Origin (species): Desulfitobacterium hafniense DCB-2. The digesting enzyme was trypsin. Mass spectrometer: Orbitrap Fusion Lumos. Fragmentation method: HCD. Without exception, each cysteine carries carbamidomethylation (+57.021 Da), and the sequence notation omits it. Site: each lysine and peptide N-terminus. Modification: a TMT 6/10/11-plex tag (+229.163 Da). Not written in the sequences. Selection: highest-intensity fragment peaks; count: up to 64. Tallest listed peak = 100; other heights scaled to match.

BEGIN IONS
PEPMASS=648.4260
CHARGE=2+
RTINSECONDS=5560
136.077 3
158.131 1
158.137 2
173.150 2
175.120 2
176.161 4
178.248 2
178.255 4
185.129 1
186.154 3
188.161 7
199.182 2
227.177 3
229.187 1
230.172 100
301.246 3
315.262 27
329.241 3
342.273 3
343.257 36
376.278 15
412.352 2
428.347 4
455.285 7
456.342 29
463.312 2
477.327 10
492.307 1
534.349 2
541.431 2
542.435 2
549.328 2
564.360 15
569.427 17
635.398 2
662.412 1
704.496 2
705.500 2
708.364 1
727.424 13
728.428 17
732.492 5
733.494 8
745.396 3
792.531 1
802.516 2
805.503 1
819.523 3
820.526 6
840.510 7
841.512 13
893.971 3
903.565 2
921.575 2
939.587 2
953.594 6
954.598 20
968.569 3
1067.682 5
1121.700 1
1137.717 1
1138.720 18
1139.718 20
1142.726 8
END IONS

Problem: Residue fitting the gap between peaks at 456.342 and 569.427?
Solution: Subtraction gives 113.085, which matches the residue mass of leucine or isoleucine (L/I) (113.084).

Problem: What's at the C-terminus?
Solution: That is lysine (K).

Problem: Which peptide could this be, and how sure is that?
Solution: ILLYSTK - confident, 99%

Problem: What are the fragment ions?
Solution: 376.278 y1; 477.327 y2; 564.360 y3; 727.424 y4; 840.510 y5; 953.594 y6; 343.257 b1; 456.342 b2; 569.427 b3; 732.492 b4; 819.523 b5; 315.262 a1; 428.347 a2; 541.431 a3; 704.496 a4; 136.077 imm(Y); 230.172 tag ion
Further peaks fit a co-eluting peptide: VYGLTASK, 2+, precursor 648.90. Ions: 463.312 y2; 492.307 b2; 534.349 y3; 549.328 b3; 635.398 y4; 662.412 b4; 805.503 y6; 968.569 y7